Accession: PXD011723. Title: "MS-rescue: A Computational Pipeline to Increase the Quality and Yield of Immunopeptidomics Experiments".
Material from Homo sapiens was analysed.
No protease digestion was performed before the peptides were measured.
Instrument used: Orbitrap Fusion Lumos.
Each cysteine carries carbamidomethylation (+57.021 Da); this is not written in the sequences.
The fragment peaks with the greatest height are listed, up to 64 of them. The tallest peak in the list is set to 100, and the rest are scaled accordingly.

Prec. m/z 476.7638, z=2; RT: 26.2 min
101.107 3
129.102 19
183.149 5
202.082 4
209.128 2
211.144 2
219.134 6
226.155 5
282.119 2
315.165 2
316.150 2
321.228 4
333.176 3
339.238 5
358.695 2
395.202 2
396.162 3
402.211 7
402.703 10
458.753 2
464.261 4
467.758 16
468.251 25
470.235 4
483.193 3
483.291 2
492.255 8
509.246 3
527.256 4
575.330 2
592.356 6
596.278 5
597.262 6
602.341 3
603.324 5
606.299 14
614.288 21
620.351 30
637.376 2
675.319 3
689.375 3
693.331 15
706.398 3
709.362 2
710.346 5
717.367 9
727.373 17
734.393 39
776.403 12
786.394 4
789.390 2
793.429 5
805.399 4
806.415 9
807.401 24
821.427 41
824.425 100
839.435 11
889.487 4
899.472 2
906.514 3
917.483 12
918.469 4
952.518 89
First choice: KPISGHNSL
Confidence: high
Modified residues: none | Elemental formula: C41H69N13O13 | Precursor mass error: -0.8 ppm | Matched intensity: 84% | Backbone bonds with an ion: 8 of 8 | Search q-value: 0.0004 | Taxon: Homo sapiens
Ion assignments: y2 (219.13), y3 (333.18), y4 (470.24), y5 (527.26), y6 (614.29), y7 (727.37), y8 (824.43), b2 (226.16), b3 (339.24), b5 (483.29), b6 (620.35), b7 (734.39), b8 (821.43), y3-H2O (315.17), y3-NH3 (316.15), y5-H2O (509.25), y6-H2O (596.28), y6-NH3 (597.26), y7-H2O (709.36), y7-NH3 (710.35), y8-H2O (806.42), y8-NH3 (807.40), b2-NH3 (209.13), b3-H2O (321.23), b6-H2O (602.34), b6-NH3 (603.32), b7-NH3 (717.37), b7-H2O^2 (358.70), b8-H2O^2 (402.21), b8-NH3^2 (402.70), a1 (101.11), a6 (592.36), a7 (706.40), a8 (793.43), precursor-H2O^2 (467.76), precursor-NH3^2 (468.25), precursor (952.52), internal PI-CO (183.15), internal NS (202.08), internal PI (211.14), internal SGH (282.12), internal ISGH (395.20), internal SGHN (396.16), internal PISGH (492.26), internal PISGHN (606.30)